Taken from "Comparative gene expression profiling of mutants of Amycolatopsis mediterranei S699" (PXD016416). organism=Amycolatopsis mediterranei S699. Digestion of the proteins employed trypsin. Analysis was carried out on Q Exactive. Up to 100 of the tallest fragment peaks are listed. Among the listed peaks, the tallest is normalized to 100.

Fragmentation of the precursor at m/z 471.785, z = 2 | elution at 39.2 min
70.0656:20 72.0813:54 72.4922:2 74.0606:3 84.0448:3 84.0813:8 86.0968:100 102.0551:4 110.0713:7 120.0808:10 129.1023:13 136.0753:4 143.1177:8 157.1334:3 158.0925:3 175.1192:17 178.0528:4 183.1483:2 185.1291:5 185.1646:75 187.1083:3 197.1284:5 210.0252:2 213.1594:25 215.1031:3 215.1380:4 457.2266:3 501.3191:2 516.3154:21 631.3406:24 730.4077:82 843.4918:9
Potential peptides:
1. VIVDELVR, probability 99%
Modifications: none; Formula: C42H75N11O13; Bond coverage: 5 of 7; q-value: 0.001; Protein match: 2-succinyl-5-enolpyruvyl-6-hydroxy-3-cyclohexene-1-carboxylate synthase (menD, A0A9R0U5Z6); Location: 10-17; Organism: Amycolatopsis mediterranei; Measured neutral mass: 941.555 Da
Ions assigned: y1 = 175.1192, y4 = 516.3154, y5 = 631.3406, y6 = 730.4077, y7 = 843.4918, b2 = 213.1594, y1-NH3 = 158.0925, a2 = 185.1646, internal VD-CO = 187.1083, internal VD = 215.1031, internal IVDE = 457.2266, Imm-V = 72.0813, Imm-E-H2O = 84.0448, Imm-L/I = 86.0968, Imm-E = 102.0551